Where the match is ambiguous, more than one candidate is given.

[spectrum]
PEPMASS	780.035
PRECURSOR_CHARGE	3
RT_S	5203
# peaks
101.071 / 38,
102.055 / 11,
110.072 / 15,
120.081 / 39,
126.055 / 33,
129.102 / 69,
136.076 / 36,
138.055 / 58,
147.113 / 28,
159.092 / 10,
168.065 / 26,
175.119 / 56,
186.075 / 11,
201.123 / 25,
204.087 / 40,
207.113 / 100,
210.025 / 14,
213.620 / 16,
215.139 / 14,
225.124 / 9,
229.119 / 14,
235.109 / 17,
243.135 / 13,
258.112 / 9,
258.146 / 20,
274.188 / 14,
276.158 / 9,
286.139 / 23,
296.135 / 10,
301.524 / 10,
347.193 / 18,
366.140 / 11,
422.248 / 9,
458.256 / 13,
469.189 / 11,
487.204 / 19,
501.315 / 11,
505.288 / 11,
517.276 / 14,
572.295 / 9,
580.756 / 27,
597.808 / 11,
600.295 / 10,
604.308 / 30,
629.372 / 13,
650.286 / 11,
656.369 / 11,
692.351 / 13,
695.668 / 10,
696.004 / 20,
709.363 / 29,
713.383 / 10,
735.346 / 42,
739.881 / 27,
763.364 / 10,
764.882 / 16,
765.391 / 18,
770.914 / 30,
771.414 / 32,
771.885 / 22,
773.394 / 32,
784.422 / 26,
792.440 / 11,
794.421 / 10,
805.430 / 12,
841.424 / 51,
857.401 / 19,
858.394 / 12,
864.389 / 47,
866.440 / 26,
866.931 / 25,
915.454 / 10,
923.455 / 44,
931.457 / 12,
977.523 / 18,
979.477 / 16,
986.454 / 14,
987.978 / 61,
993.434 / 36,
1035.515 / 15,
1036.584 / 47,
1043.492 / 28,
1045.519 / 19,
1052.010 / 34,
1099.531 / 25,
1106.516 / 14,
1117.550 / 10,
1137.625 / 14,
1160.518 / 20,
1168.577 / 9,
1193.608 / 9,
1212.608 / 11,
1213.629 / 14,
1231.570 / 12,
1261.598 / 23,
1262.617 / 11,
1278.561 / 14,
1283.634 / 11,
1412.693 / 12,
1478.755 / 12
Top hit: KLEGDIGAM(ox)QGDLEEMSNEVR picked at isotope +1, probability 0.90
Molecular formula: C94H157N27O38S2 | Calculated monoisotopic mass: 2336.0624 Da | Explained intensity: 19% | Backbone bonds with an ion: 13 of 20 | Order not fixed by the main ion series: K1-I6, G11-D12, N18-E19
Annotation: immonium Q 101.071, immonium E 102.055, y1 175.119, y2 274.188, y4 517.276, y5 604.308, b6 656.369, b7 713.383, y6 735.346, b8 784.422, b16-H2O++ 858.394, y7 864.389, b9 931.457, y8 993.434, y9 1106.516, b12 1231.570, y11 1278.561
Probable second peptide in the scan: EVDRLEDELLAEK (2+, m/z 779.90): y1 147.113, b2 229.119, y2 276.158, y3 347.193, b7 857.401, b9 1099.531, b10 1212.608, b12 1412.693

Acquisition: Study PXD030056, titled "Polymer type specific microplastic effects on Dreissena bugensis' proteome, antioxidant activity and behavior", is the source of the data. organism=Dreissena rostriformis bugensis. Experimental condition: material: digestive gland. For digestion, trypsin was used. The experiment used Q Exactive HF-X as its mass spectrometer.